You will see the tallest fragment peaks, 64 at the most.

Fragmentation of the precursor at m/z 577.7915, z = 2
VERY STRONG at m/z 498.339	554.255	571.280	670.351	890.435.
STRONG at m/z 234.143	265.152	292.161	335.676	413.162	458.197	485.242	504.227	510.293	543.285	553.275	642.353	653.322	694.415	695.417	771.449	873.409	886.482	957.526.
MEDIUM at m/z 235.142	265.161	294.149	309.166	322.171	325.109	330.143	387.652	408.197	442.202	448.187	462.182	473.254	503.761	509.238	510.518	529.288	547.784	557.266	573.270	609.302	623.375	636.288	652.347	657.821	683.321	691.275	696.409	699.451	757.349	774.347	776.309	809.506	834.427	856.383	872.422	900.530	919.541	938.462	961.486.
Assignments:
265.152 → y(2)+
322.171 → y(3)+
485.242 → y(4)+
458.197 → b(5)+
571.280 → b(6)+
670.351 → b(7)+
890.435 → b(9)+
938.462 → y(9)-NH3+
553.275 → b(6)-H2O+
554.255 → b(6)-NH3+
652.347 → b(7)-H2O+
653.322 → b(7)-NH3+
872.422 → b(9)-H2O+
873.409 → b(9)-NH3+
543.285 → a(6)+
642.353 → a(7)+
Assignment: QASGNIVYGVF - confident, 99%
Modifications: none
Chemical formula: C53H79N13O16
Calculated mass: 1153.5768 Da
Error: -7.2 ppm
Explained intensity: 45%
Bond coverage: 5 of 10
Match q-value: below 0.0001
Protein's organism: Homo sapiens
Precursor neutral mass: 1153.568 Da
Residues whose order the peaks leave open: Q1-N5, V10-F11

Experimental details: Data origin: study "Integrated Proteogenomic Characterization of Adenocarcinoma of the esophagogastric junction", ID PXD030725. Sample origin: Homo sapiens. Sample details: material: esophagogastric junction tissue. Protease for the digest: trypsin. The mass spectrometer was autoflex.